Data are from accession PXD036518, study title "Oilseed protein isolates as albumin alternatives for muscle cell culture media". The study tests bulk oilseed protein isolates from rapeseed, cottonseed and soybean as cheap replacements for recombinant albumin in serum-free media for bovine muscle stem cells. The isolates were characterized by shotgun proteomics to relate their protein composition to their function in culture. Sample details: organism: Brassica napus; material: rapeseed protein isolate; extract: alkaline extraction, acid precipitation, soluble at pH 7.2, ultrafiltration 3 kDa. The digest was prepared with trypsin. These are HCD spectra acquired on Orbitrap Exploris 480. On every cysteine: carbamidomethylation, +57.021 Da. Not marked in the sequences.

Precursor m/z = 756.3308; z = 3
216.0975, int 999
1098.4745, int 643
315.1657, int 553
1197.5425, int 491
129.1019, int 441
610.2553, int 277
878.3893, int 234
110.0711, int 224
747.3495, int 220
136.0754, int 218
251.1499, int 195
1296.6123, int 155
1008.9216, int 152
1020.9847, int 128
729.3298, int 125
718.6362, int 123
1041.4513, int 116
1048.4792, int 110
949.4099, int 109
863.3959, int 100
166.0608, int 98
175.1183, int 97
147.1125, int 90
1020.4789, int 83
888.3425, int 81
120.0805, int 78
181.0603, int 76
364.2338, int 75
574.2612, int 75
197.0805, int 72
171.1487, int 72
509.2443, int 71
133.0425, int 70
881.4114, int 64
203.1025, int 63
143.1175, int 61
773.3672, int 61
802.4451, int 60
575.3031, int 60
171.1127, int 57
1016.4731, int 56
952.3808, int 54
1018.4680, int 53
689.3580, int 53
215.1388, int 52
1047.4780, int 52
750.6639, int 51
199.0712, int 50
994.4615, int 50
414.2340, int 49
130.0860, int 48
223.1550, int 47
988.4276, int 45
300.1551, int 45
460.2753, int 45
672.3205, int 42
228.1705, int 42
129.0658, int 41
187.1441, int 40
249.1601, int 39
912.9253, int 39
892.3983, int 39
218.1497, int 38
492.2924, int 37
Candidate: IHLQPQYEGDVGYGYGYGGR plus a calcium ion in place of two protons (+37.947 Da), site not determined
Confidence in the match: 90%
Alternatives: none found
Taxon: Brassica napus; Neutral mass: 2265.971 Da
Ions assigned: imm(H) 110.0711, imm(Y) 136.0754, y1 175.1183, a2 223.1550, b2 251.1499, b3 364.2338, b4 492.2924, y5 509.2443, b10 2+ 610.2553, y19 3+ 718.6362, y7 729.3298, precursor-NH3 3+ 750.6639, y16 2+ 888.3425, y8 892.3983, y9 949.4099, y17 2+ 952.3808, y18 2+ 1008.9216, y10 1048.4792